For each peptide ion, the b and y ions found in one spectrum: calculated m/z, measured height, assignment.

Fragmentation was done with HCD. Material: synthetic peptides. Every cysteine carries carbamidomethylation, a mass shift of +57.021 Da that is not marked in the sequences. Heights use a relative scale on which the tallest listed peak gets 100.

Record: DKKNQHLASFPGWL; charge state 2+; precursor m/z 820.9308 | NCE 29
- (132.1019, 4) y1
- (244.1292, 3) b2
- (318.1812, 23) y2
- (375.2027, 5) y3
- (468.2565, 2) b8^2+
- (472.2554, 100) y4
- (511.7725, 2) b9^2+
- (585.3067, 11) b10^2+
- (614.3256, 5) b5
- (619.3239, 14) y5
- (633.8331, 12) b11^2+
- (662.3439, 20) b12^2+
- (751.3846, 9) b6
- (755.3835, 40) b13^2+
- (763.4174, 6) y13^2+
- (864.4686, 17) b7
- (935.5057, 17) b8
- (1022.5378, 11) b9
- (1027.5360, 4) y9
- (1169.6062, 65) b10
- (1266.6589, 3) b11
- (1269.6375, 3) y11
- (1323.6804, 14) b12

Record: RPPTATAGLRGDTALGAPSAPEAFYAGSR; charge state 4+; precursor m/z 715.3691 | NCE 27
- (319.1725, 3) y3
- (390.2096, 5) y4
- (499.2405, 39) y9^2+
- (512.6145, 7) b16^3+
- (534.7591, 4) y10^2+
- (536.2935, 3) b17^3+
- (553.2729, 9) y5
- (597.3229, 2) b12^2+
- (626.8015, 24) y12^2+
- (647.8467, 1) b13^2+
- (683.3653, 16) b14^2+
- (700.3413, 10) y6
- (739.9073, 9) b15^2+
- (768.4181, 34) b16^2+
- (771.3784, 11) y7
- (803.9366, 100) b17^2+
- (895.9790, 7) b19^2+
- (900.4210, 4) y8
- (931.4976, 34) b20^2+
- (997.4738, 40) y9
- (1068.5109, 2) y10
- (1080.0638, 2) b23^2+
- (1155.5430, 3) y11
- (1252.5957, 5) y12
- (1254.6276, 1) y26^2+

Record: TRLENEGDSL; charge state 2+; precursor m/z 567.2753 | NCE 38
- (132.1019, 40) y1
- (219.1339, 36) y2
- (258.1561, 12) b2
- (307.6665, 2) b5^2+
- (371.2401, 6) b3
- (372.1878, 2) b6^2+
- (500.2827, 27) b4
- (614.3256, 34) b5
- (743.3682, 24) b6
- (800.3897, 20) b7
- (915.4166, 100) b8
- (1002.4487, 10) b9

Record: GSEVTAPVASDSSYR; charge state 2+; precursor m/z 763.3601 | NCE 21
- (274.1034, 10) b3
- (373.1718, 11) b4
- (474.2195, 10) b5
- (491.2354, 5) y9^2+
- (512.2463, 2) y4
- (526.7540, 2) y10^2+
- (545.2566, 35) b6
- (577.2778, 1) y11^2+
- (626.8120, 3) y12^2+
- (691.3333, 1) y13^2+
- (714.3053, 5) y6
- (741.3777, 2) b8
- (785.3424, 6) y7
- (812.4149, 2) b9
- (884.4108, 2) y8
- (981.4636, 100) y9
- (1052.5007, 19) y10
- (1153.5483, 23) y11
- (1252.6168, 2) y12

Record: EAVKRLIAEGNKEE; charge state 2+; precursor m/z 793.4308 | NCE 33
- (148.0604, 4) y1
- (201.0870, 18) b2
- (405.1980, 30) y3
- (441.2820, 3) b8^2+
- (519.2409, 5) y4
- (534.3140, 3) b10^2+
- (576.2624, 17) y5
- (584.3515, 11) b5
- (591.3355, 11) b11^2+
- (655.3830, 80) b12^2+
- (693.3910, 6) y12^2+
- (705.3050, 9) y6
- (719.9042, 100) b13^2+
- (728.9095, 17) y13^2+
- (776.3421, 17) y7
- (810.5196, 36) b7
- (881.5567, 26) b8
- (1010.5993, 39) b9
- (1067.6207, 20) b10
- (1158.6113, 8) y10
- (1181.6637, 36) b11
- (1309.7587, 5) b12

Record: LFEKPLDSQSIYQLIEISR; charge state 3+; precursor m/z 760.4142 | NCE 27
- (175.1190, 8) y1
- (261.1598, 24) b2
- (262.1510, 25) y2
- (365.7265, 1) y6^2+
- (375.2350, 24) y3
- (390.2024, 10) b3
- (429.7558, 5) y7^2+
- (465.7502, 3) b8^2+
- (504.2776, 65) y4
- (511.2875, 15) y8^2+
- (518.2973, 9) b4
- (529.7795, 9) b9^2+
- (567.8295, 1) y9^2+
- (573.2955, 54) b10^2+
- (615.3501, 1) b5
- (617.3617, 100) y5
- (629.8375, 7) b11^2+
- (711.3692, 8) b12^2+
- (728.4341, 5) b6
- (730.4457, 83) y6
- (775.3985, 18) b13^2+
- (776.4043, 7) y13^2+
- (831.9405, 14) b14^2+
- (832.9464, 8) y14^2+
- (843.4611, 11) b7
- (858.5043, 63) y7
- (881.4727, 5) y15^2+
- (888.4825, 2) b15^2+
- (930.4931, 8) b8
- (953.0038, 2) b16^2+
- (1010.0415, 7) y17^2+
- (1021.5677, 98) y8
- (1058.5516, 11) b9
- (1083.5757, 3) y18^2+
- (1134.6517, 11) y9
- (1145.5837, 57) b10
- (1221.6837, 14) y10
- (1258.6677, 25) b11
- (1421.7311, 6) b12
- (1549.7897, 2) b13

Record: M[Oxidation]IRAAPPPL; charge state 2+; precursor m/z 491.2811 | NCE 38
- (132.1019, 3) y1
- (229.1547, 13) y2
- (244.6361, 2) b4^2+
- (280.1547, 13) b5^2+
- (326.2074, 16) y3
- (328.6811, 18) b6^2+
- (377.2074, 2) b7^2+
- (417.2278, 2) b3
- (423.2602, 4) y4
- (488.2650, 6) b4
- (559.3021, 100) b5
- (656.3549, 6) b6

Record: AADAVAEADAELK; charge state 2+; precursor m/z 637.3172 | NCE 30
- (143.0815, 18) b2
- (147.1128, 12) y1
- (258.1085, 62) b3
- (260.1969, 8) y2
- (329.1456, 56) b4
- (389.2395, 6) y3
- (428.2140, 16) b5
- (460.2766, 12) y4
- (499.2511, 3) b6
- (575.3035, 8) y5
- (628.2937, 2) b7
- (646.3406, 19) y6
- (775.3832, 30) y7
- (846.4203, 100) y8
- (945.4888, 31) y9
- (1016.5259, 10) y10
- (1131.5529, 10) y11

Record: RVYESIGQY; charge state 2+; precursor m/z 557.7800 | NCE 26
- (182.0812, 39) y1
- (256.1768, 2) b2
- (310.1397, 7) y2
- (318.1610, 2) b5^2+
- (367.1612, 9) y3
- (374.7030, 5) b6^2+
- (403.2138, 11) b7^2+
- (419.2401, 4) b3
- (467.2431, 2) b8^2+
- (480.2453, 2) y4
- (548.2827, 12) b4
- (567.2773, 2) y5
- (635.3148, 33) b5
- (748.3988, 100) b6
- (805.4203, 35) b7
- (933.4789, 69) b8